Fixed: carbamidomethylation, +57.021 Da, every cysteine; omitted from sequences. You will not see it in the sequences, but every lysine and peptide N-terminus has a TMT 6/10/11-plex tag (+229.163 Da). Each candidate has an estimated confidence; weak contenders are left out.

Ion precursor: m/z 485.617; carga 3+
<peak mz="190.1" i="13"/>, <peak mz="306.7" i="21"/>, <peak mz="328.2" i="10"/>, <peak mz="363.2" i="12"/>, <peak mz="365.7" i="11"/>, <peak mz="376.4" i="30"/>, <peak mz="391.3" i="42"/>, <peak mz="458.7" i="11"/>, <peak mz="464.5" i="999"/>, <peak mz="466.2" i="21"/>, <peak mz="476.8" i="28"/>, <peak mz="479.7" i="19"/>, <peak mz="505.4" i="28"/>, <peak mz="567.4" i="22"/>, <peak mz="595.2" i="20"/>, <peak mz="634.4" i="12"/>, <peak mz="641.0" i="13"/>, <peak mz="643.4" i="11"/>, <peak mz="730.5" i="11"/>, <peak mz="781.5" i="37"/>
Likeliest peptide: RPELPPTLM(ox)R
Assignment confidence: fairly high, 90%
Matched intensity: 5% | Cleavages seen: 3 of 9
Identified fragments: b8++ = 567.4, b3++ = 306.7, b2-NH3 = 466.2, y6 = 730.5

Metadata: This one is from Homo sapiens. Conditions of this sample: run type: fraction series; strain: Jurkat; material: cells; health: T-cell acute lymphoblastic leukemia cell line; time: 4 hours; tmt channels: vehicle (DMSO) x3, ALV1 1 µM, ALV2 1 µM; fraction: 18. Protein digestion was performed with trypsin. Fragmentation was carried out by CID, with Orbitrap Fusion Lumos as the instrument. Fragment tolerance: 0.5 m/z.